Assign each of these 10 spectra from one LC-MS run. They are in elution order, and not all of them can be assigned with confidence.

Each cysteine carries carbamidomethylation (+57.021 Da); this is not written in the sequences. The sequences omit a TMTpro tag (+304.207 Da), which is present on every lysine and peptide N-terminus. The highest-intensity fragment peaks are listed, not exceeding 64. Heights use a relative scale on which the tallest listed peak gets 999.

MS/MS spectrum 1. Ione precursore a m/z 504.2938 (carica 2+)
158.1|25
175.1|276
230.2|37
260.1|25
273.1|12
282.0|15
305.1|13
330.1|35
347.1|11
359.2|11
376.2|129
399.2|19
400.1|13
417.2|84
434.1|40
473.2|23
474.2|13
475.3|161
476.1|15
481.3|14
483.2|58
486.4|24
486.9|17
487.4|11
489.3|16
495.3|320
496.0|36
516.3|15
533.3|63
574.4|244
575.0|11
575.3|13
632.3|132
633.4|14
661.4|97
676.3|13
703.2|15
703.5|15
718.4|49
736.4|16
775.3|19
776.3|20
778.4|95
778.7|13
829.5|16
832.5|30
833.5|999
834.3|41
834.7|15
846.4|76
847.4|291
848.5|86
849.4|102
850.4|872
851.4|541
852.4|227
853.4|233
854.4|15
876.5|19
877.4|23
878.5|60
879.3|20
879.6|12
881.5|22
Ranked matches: {"AVVSGDR": "99%"}
Share of listed intensity explained: 45%
Labelled peaks: 158.1 is y1-NH3+ | 175.1 is y1+ | 330.1 is y3-NH3+ | 376.2 is b1+ | 417.2 is y4-NH3+ | 434.1 is y4+ | 475.3 is b2+ | 476.1 is b2+ iso1 | 495.3 is prec-H2O++ | 533.3 is y5+ | 574.4 is b3+ | 632.3 is y6+ | 633.4 is y6+ iso1 | 661.4 is b4+ | 718.4 is b5+ | 833.5 is b6+ | 834.3 is b6+ iso1

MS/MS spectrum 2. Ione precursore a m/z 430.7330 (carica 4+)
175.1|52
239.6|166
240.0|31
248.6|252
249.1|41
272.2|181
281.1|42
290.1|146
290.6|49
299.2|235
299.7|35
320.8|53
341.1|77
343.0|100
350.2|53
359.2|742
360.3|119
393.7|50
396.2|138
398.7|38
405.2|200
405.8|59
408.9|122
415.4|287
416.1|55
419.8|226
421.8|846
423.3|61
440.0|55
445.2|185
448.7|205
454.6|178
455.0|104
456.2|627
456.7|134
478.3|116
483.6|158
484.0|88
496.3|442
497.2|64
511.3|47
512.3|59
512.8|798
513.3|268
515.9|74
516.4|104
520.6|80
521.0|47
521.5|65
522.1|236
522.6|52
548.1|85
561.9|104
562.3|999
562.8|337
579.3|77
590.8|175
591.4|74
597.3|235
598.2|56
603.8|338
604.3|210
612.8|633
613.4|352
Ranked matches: {"YGRDDLVTHSPR": "99%"}
Share of listed intensity explained: 43%
From protein: Beta-lactamase (KY5_5681c, A0A291QG68)
Species: Streptomyces formicae
Labelled peaks: 175.1 is y1+ | 272.2 is y2+ | 359.2 is y3+ | 360.3 is y3+ iso1 | 405.2 is y7++ | 456.2 is b5++ | 496.3 is y4+ | 497.2 is y4+ iso1 | 512.8 is b6++ | 520.6 is y9++ | 562.3 is b7++ | 579.3 is y5-H2O+ | 597.3 is y5+ | 612.8 is b8++

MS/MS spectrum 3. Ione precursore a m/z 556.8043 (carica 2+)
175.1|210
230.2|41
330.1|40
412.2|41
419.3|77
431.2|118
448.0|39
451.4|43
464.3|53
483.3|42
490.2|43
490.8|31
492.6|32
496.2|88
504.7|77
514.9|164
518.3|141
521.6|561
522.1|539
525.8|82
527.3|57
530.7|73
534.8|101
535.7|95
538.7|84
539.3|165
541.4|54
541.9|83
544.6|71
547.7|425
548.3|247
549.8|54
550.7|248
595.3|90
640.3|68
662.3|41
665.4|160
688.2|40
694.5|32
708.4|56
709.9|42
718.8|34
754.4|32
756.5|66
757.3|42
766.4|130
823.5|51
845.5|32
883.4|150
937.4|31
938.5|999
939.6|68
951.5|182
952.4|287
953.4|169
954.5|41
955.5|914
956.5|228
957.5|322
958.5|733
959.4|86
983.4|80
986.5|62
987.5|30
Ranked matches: {"NVFTGDR": "99%"}
Share of listed intensity explained: 26%
From protein: PNPLA domain-containing protein (KY5_6746c, A0A291QJW7)
Species: Streptomyces formicae
Labelled peaks: 175.1 is y1+ | 330.1 is y3-NH3+ | 419.3 is b1+ | 431.2 is y4-NH3+ | 518.3 is b2+ | 547.7 is prec-H2O++ | 595.3 is y5+ | 665.4 is b3+ | 766.4 is b4+ | 823.5 is b5+ | 938.5 is b6+ | 939.6 is b6+ iso1

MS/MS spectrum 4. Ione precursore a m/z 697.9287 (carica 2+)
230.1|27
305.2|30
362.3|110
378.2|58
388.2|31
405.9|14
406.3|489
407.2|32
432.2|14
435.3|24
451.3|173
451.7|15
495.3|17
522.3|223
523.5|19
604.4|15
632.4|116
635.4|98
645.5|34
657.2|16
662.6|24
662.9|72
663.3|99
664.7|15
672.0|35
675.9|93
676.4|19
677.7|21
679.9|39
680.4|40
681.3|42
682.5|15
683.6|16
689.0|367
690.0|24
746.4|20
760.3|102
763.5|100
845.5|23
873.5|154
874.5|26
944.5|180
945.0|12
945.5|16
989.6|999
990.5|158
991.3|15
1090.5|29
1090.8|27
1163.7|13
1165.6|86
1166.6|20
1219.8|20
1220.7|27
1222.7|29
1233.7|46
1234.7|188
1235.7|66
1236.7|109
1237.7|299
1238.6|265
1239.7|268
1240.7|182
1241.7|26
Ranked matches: {"TPEQIAK": "99%"}
Share of listed intensity explained: 55%
From protein: Methionine aminopeptidase (map, A0ABY3WDY3)
Species: Streptomyces formicae
Labelled peaks: 378.2 is a1+ | 406.3 is b1+ | 407.2 is b1+ iso1 | 451.3 is y1+ | 522.3 is y2+ | 523.5 is y2+ iso1 | 604.4 is a3+ | 632.4 is b3+ | 635.4 is y3+ | 689.0 is prec-H2O++ | 760.3 is b4+ | 763.5 is y4+ | 845.5 is a5+ | 873.5 is b5+ | 944.5 is b6+ | 989.6 is y6+ | 990.5 is y6+ iso1

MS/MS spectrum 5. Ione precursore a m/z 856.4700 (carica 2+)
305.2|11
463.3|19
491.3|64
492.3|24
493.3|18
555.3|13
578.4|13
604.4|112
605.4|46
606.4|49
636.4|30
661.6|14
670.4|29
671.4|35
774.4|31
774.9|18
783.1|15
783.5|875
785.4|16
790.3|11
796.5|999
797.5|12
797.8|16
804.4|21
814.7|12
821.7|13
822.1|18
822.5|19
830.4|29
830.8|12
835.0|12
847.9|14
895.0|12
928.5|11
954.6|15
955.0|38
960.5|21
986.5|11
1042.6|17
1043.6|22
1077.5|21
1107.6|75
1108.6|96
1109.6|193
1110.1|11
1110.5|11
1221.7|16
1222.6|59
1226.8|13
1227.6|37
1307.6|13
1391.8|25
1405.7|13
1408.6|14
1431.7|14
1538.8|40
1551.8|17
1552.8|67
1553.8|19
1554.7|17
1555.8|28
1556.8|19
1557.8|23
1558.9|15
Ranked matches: {"WLPPEDLAPVDR": "90%"}
Share of listed intensity explained: 10%
From protein: Uroporphyrinogen-III synthase / response regulator (KY5_3114c, A0A291Q926)
Species: Streptomyces formicae
Labelled peaks: 491.3 is b1+ | 492.3 is b1+ iso1 | 604.4 is b2+ | 605.4 is b2+ iso1 | 670.4 is y6+ | 1108.6 is y10+

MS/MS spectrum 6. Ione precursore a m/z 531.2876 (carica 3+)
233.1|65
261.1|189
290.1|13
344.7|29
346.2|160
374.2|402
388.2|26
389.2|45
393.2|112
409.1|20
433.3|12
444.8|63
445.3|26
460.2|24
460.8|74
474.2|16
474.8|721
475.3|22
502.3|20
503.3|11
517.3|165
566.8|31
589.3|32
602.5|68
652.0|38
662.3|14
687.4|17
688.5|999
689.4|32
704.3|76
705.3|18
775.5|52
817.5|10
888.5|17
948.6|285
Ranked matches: {"LEDLLDEAVDR": "90%"}
Share of listed intensity explained: 14%
From protein: Arginine--tRNA ligase (argS, A0A291QCZ5)
Species: Streptomyces formicae
Labelled peaks: 388.2 is b4++ | 389.2 is y3+ | 444.8 is b5++ | 460.2 is y4+ | 502.3 is b6++ | 566.8 is b7++ | 589.3 is y5+ | 602.5 is b8++ | 652.0 is b9++ | 662.3 is b3+ | 704.3 is y6+ | 705.3 is y6+ iso1 | 775.5 is b4+ | 817.5 is y7+ | 888.5 is b5+

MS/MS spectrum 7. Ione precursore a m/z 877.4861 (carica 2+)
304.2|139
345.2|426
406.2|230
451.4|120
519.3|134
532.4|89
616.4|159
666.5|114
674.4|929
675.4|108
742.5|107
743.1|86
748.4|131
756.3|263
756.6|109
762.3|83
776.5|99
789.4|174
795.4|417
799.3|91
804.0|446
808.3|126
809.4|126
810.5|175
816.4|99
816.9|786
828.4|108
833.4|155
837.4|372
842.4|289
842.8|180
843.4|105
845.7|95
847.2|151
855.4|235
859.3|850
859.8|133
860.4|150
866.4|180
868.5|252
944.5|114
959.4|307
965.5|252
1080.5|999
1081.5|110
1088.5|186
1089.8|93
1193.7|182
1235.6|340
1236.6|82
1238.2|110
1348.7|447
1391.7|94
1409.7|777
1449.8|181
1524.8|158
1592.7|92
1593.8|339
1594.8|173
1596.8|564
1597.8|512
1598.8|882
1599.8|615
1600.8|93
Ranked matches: {"TLFEAVDITDLGR": "99%"}
Share of listed intensity explained: 40%
From protein: Putative hydroxylase (KY5_7069, A0A291QKN3)
Species: Streptomyces formicae
Labelled peaks: 345.2 is y3+ | 406.2 is b1+ | 519.3 is b2+ | 666.5 is b3+ | 674.4 is y6+ | 675.4 is y6+ iso1 | 789.4 is y7+ | 795.4 is b4+ | 866.4 is b5+ | 868.5 is prec-H2O++ | 959.4 is y9+ | 965.5 is b6+ | 1080.5 is b7+ | 1081.5 is b7+ iso1 | 1088.5 is y10+ | 1193.7 is b8+ | 1235.6 is y11+ | 1236.6 is y11+ iso1 | 1348.7 is y12+ | 1391.7 is b10-H2O+ | 1409.7 is b10+

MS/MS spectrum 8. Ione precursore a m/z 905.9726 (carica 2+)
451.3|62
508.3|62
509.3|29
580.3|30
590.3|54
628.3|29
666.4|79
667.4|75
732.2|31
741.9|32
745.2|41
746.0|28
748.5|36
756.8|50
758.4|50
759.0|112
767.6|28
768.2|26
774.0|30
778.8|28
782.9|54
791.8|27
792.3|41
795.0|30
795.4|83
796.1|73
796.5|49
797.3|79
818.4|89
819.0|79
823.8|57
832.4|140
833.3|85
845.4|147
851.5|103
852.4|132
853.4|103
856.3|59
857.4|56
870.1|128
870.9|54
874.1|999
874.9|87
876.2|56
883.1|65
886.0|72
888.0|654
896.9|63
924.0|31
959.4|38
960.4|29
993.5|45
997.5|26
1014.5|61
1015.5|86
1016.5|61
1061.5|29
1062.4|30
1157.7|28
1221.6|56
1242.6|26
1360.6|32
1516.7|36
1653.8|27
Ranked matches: {"GIDLDEIVM[+15.9949]GLCR": "50%", "AQYEELAEQNRR": "10%"}
Different peptides fit this precursor.
Labelled peaks for the leading candidate: 590.3 is b3+ | 818.4 is b5+ | 896.9 is prec-H2O++ | 993.5 is y8+ | 1221.6 is y10+

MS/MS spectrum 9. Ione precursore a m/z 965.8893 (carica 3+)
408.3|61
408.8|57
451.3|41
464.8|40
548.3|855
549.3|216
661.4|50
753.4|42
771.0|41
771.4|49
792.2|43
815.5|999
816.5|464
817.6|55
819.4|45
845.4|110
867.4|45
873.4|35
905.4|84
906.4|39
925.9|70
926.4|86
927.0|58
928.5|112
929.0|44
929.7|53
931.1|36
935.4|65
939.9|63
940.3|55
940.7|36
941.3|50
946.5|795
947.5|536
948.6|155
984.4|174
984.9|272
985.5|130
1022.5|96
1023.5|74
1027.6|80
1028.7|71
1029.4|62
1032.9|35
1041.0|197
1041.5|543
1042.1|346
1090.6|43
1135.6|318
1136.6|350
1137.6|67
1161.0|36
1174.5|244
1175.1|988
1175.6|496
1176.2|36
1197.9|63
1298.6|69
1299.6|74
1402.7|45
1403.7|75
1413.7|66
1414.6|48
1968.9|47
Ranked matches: {"LGGDWLPPSADPASSLVLPGIPK": "90%"}
Share of listed intensity explained: 59%
From protein: Secreted protein (KY5_3197c, A0A291Q9R2)
Species: Streptomyces formicae
Labelled peaks: 408.3 is y5++ | 451.3 is y1+ | 464.8 is y6++ | 548.3 is y2+ | 549.3 is y2+ iso1 | 661.4 is y3+ | 815.5 is y5+ | 816.5 is y5+ iso1 | 925.9 is b16-H2O++ | 928.5 is y6+ or b6-H2O+ | 946.5 is b6+ | 947.5 is b6+ iso1 | 984.9 is b17++ | 1027.6 is y7+ | 1041.5 is b18++ | 1175.1 is b21++ | 1298.6 is b10+ | 1413.7 is b11+ | 1414.6 is b11+ iso1

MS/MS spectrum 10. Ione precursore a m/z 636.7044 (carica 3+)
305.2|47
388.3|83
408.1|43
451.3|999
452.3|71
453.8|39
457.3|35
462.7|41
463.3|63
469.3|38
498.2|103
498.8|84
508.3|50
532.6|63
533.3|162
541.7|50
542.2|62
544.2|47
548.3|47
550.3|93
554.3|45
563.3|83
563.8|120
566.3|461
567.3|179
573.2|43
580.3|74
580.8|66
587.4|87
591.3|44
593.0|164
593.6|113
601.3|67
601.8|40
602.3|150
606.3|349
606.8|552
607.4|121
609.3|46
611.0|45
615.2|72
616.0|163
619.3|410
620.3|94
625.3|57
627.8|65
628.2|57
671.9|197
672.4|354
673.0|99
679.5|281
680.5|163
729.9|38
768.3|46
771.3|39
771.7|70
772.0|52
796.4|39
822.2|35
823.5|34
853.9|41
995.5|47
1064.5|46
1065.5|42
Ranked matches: {"LEYTIASFLDK": "90%"}
Share of listed intensity explained: 38%
From protein: Putative membrane protein (KY5_3706c, A0A291QB78)
Species: Streptomyces formicae
Labelled peaks: 451.3 is y1+ | 452.3 is y1+ iso1 | 457.3 is y5++ | 498.2 is b6++ | 566.3 is y2+ | 567.3 is y2+ iso1 | 606.3 is b8-H2O++ | 671.9 is b9++ | 679.5 is y3+ | 680.5 is y3+ iso1 | 995.5 is b6+

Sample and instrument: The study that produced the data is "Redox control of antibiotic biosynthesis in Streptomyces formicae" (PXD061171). Sample organism: Streptomyces formicae. The protease here was trypsin. Data were collected with CID fragmentation on Orbitrap Eclipse. Fragments were measured at unit resolution, so match them within 0.5 m/z.